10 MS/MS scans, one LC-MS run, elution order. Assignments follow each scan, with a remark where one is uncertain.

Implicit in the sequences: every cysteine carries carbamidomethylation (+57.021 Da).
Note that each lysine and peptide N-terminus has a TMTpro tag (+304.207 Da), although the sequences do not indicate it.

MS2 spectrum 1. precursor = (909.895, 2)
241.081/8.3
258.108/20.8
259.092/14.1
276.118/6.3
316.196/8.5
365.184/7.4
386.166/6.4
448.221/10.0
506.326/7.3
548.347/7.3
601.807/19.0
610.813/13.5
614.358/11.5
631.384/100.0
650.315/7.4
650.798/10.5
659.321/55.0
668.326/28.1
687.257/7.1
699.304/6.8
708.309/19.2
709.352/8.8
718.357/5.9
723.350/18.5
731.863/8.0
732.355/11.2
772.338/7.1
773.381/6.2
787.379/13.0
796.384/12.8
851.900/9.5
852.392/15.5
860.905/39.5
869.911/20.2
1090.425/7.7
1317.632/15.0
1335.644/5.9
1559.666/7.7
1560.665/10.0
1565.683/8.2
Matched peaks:
  276.118 y2
  1090.425 y10
  548.347 b2
  650.798 b9^2+
  708.309 b10^2+
  772.338 b11^2+
  258.108 y2-18
  259.092 y2-17
  386.166 y3-18
  631.384 b3-98
  601.807 b9-98^2+
  1317.632 b10-98
  659.321 b10-98^2+
  699.304 b10-18^2+
  723.350 b11-98^2+
  787.379 b12-98^2+
  860.905 precursor-98^2+
Sequences that fit:
#1 SRT(+79.97)PSASNDDQQE | 0.85
#2 S(+79.97)RTPSASNDDQQE | 0.15
Too few site-determining ions to place the modification firmly.
Mods: phosphorylation on T3

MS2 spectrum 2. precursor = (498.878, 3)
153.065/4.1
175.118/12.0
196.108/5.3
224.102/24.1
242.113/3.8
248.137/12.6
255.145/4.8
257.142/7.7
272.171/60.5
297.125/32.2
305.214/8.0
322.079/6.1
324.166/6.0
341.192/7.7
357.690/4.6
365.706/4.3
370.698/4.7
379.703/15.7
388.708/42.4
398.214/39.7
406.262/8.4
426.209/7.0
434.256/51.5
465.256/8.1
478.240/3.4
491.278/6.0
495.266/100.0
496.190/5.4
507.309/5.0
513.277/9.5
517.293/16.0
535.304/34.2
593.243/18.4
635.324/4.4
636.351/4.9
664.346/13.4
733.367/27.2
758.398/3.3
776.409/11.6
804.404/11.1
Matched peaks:
  175.118 y1
  272.171 y2
  496.190 y4
  593.243 y5
  297.125 y5^2+
  434.256 b1
  535.304 b2
  664.346 b3
  255.145 y2-17
  341.192 y3-98
  398.214 y4-98
  495.266 y5-98
  248.137 y5-98^2+
  517.293 b2-18
  733.367 b4-98
  804.404 b5-98
  406.262 a1
  507.309 a2
  636.351 a3
  322.079 PGS(+79.97) internal
  305.214 intact tag
Sequences that fit:
#1 ETES(+79.97)APGS(+79.97)PR | 0.99
Mods: phosphorylation on S4 and phosphorylation on S8

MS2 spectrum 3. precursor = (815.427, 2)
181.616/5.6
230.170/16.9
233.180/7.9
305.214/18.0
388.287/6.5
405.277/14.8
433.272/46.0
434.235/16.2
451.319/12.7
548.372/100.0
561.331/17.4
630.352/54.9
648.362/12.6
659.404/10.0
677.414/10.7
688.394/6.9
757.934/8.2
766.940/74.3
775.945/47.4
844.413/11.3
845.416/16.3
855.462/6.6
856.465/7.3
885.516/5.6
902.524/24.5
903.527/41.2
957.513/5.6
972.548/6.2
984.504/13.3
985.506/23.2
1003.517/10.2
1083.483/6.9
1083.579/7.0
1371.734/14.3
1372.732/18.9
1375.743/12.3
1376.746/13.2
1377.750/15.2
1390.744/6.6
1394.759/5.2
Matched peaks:
  451.319 y1
  548.372 y2
  677.414 y3
  902.524 y5
  433.272 b1
  561.331 b2
  659.404 y3-18
  630.352 b3-98
  855.462 b5-98
  984.504 b6-98
  405.277 a1
  305.214 intact tag
  856.465 b5-98 iso1
Sequences that fit:
#1 QQS(+79.97)PQEPK | 0.99
Mods: phosphorylation on S3

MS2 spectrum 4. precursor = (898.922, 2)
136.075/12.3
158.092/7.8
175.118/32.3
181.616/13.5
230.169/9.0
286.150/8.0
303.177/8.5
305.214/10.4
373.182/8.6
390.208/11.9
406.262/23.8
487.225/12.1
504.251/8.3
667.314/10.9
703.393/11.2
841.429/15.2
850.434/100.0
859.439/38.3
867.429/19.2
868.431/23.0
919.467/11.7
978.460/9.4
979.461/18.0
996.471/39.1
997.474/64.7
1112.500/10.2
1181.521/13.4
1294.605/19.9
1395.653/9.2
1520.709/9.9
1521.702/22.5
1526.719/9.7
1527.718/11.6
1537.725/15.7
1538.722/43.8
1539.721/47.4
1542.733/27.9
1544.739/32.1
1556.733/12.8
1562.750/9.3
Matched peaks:
  175.118 y1
  303.177 y2
  390.208 y3
  504.251 y4
  667.314 y5
  867.429 y7
  996.471 y8
  406.262 b1
  158.092 y1-17
  286.150 y2-17
  373.182 y3-17
  487.225 y4-17
  978.460 y8-18
  703.393 b4-98
  919.467 b6-98
  136.075 immonium Y
  305.214 intact tag
Sequences that fit:
#1 TLS(+79.97)DESIYNSQR | 0.99
Mods: phosphorylation on S3

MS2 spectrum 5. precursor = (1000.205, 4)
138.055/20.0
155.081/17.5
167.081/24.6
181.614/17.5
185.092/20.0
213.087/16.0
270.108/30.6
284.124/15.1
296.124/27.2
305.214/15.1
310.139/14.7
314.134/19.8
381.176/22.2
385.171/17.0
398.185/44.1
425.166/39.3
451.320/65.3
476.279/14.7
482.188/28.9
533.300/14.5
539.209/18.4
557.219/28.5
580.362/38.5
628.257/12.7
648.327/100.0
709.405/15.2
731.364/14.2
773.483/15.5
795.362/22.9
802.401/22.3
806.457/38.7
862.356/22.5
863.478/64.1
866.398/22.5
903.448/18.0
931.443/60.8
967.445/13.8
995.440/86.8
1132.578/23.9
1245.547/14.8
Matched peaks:
  451.320 y1
  580.362 y2
  709.405 y3
  806.457 y4
  863.478 y5
  1132.578 y8
  476.279 b3
  533.300 b4
  648.327 b5
  795.362 b6
  866.398 b7
  995.440 b8
  731.364 b6-64
  802.401 b7-64
  931.443 b8-64
  967.445 a8
  155.081 GP internal
  167.081 PS-18 internal
  185.092 PS internal
  213.087 PD internal
  270.108 DGP internal
  284.124 DAP internal
  296.124 EPS-18 internal
  310.139 PPD internal
  314.134 EPS internal
  381.176 DAPP internal
  385.171 AEPS internal
  425.166 PPDD internal
  482.188 PPDDG internal
  539.209 PDGPDG internal
  557.219 PSEAGD internal
  305.214 intact tag
Sequences that fit:
#1 GGGGDM(+15.99)AEPSEAGDAPPDDGPPGELGPDGPDGPEEK | 0.90
Mods: oxidation on M6

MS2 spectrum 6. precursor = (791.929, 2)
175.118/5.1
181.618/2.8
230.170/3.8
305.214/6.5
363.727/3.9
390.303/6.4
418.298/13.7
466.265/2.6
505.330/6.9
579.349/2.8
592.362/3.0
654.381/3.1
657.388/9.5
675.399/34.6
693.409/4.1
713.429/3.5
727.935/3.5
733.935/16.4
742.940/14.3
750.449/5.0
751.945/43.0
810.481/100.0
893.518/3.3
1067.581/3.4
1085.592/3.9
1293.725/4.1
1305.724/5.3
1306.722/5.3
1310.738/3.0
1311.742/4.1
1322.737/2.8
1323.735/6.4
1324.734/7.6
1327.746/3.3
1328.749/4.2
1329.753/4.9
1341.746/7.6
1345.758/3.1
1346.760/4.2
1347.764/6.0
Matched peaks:
  175.118 y1
  713.429 y7
  810.481 y8
  418.298 b1
  505.330 b2
  592.362 b3
  893.518 y9-98
  1067.581 y11-98
  675.399 b4-98
  390.303 a1
  742.940 precursor-98^2+
  466.265 PPLSA internal
  579.349 PPLSAL internal
  305.214 intact tag
Sequences that fit:
#1 LSST(+79.97)PPLSALGR | 0.98
Mods: phosphorylation on T4

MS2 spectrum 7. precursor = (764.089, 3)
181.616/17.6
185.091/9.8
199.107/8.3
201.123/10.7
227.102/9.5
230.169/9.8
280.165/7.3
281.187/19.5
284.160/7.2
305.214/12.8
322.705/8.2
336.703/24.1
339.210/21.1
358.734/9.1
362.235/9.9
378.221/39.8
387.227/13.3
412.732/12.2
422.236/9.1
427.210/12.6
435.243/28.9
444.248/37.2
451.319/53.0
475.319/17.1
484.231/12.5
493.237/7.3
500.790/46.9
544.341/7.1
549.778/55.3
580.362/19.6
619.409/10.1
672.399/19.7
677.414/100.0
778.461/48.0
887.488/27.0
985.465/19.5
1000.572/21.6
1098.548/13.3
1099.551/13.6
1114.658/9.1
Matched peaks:
  451.319 y1
  580.362 y2
  677.414 y3
  339.210 y3^2+
  778.461 y4
  362.235 b1
  475.319 b2
  985.465 b6
  1098.548 b7
  544.341 b3-98
  672.399 b4-98
  887.488 b6-98
  1000.572 b7-98
  199.107 TP internal
  201.123 TV internal
  227.102 PE internal
  305.214 intact tag
  1099.551 b7 iso1
Sequences that fit:
#1 GIS(+79.97)QTNLITTVTPEK | 0.98
Mods: phosphorylation on S3

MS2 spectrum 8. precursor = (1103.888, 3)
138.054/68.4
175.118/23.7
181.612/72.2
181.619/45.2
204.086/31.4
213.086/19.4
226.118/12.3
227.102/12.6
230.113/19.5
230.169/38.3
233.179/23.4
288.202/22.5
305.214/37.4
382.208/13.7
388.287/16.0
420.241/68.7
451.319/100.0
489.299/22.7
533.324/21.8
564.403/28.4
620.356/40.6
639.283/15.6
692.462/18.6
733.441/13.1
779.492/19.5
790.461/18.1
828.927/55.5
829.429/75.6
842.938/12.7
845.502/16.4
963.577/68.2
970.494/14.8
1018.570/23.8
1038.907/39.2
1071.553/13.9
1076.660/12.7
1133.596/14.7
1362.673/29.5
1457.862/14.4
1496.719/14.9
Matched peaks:
  451.319 y1
  564.403 y2
  692.462 y3
  779.492 y4
  963.577 y6
  1076.660 y7
  1457.862 y11
  420.241 b1
  533.324 b2
  620.356 b3
  733.441 b4
  790.461 b5
  1018.570 b7
  1133.596 b8
  382.208 PQGV internal
  305.214 intact tag
Sequences that fit:
#1 DLSLGLDDS(+79.97)RTNT(+79.97)PQGVLPSSQLK | 0.60
#2 DLSLGLDDSRT(+79.97)NT(+79.97)PQGVLPSSQLK | 0.25
#3 DLSLGLDDS(+79.97)RT(+79.97)NTPQGVLPSSQLK | 0.10
Too few site-determining ions to place the modification firmly.

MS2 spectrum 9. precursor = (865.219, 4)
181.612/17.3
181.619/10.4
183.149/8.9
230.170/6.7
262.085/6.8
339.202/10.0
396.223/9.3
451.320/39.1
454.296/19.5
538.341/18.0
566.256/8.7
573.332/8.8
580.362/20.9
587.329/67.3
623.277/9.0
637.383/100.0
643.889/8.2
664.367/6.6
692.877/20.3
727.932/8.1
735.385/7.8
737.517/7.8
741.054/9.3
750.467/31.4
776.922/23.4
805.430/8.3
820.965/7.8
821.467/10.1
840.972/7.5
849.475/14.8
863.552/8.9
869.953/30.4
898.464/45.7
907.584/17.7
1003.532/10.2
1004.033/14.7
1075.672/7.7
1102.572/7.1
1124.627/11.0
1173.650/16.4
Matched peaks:
  451.320 y1
  580.362 y2
  637.383 y3
  750.467 y4
  863.552 y5
  1124.627 y7
  737.517 b1
  1173.650 b5
  587.329 b5^2+
  664.367 b7^2+
  692.877 b8^2+
  776.922 b10^2+
  805.430 b11^2+
  869.953 b12^2+
  898.464 b13^2+
  1003.532 b15^2+
  907.584 b3-98
  454.296 b3-98^2+
  1075.672 b5-98
  538.341 b5-98^2+
  643.889 b8-98^2+
  727.932 b10-98^2+
  820.965 b12-98^2+
  849.475 b13-98^2+
  1102.572 b17-17^2+
  262.085 TC internal
  339.202 PLQ internal
  396.223 GPLQ internal
  821.467 b12-98^2+ iso1
  1004.033 b15^2+ iso1
Sequences that fit:
#1 KTS(+79.97)PAPGGPAGEGPLQSLTCLIGEK | 0.90
#2 KT(+79.97)SPAPGGPAGEGPLQSLTCLIGEK | 0.10
Too few site-determining ions to place the modification firmly.
Mods: phosphorylation on S3

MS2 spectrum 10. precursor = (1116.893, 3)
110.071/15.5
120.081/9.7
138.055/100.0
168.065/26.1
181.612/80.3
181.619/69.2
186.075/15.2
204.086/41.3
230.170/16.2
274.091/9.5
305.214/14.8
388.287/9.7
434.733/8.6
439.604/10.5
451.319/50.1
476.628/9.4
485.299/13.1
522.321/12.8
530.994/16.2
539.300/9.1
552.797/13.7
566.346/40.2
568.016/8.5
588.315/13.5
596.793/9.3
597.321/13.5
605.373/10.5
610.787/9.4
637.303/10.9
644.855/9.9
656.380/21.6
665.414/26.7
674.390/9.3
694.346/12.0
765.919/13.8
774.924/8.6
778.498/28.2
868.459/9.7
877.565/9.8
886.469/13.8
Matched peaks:
  451.319 y1
  566.346 y2
  665.414 y3
  778.498 y4
  877.565 y5
  605.373 b3
  610.787 b8^2+
  674.390 b4-98
  886.469 b6-98
  597.321 b9-98^2+
  637.303 b9-18^2+
  774.924 b12-98^2+
  110.071 immonium H
  305.214 intact tag
Sequences that fit:
#1 RGSS(+79.97)PDVHALLEITEES(+79.97)DAVLVDK | 0.65
#2 RGSS(+79.97)PDVHALLEIT(+79.97)EESDAVLVDK | 0.20
Too few site-determining ions to place the modification firmly.

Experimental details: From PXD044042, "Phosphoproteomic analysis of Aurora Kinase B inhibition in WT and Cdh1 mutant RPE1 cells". Source species: Homo sapiens. The study asks how inhibition of Aurora kinase B with barasertib changes protein phosphorylation in wild-type and Cdh1 mutant RPE1 cells. Conditions were multiplexed with TMT16 labelling, and phosphopeptides were enriched and analysed; both runs hold the pooled labelled mix. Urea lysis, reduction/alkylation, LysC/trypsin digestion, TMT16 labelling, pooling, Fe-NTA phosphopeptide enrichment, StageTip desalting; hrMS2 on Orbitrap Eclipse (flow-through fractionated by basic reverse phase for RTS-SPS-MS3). Conditions of this sample: strain: RPE1; material: cells; tmt mix: wild type and Cdh1 mutant, barasertib and untreated. The digest was prepared with trypsin. The mass spectrometer used was Orbitrap Eclipse, with HCD as the fragmentation method.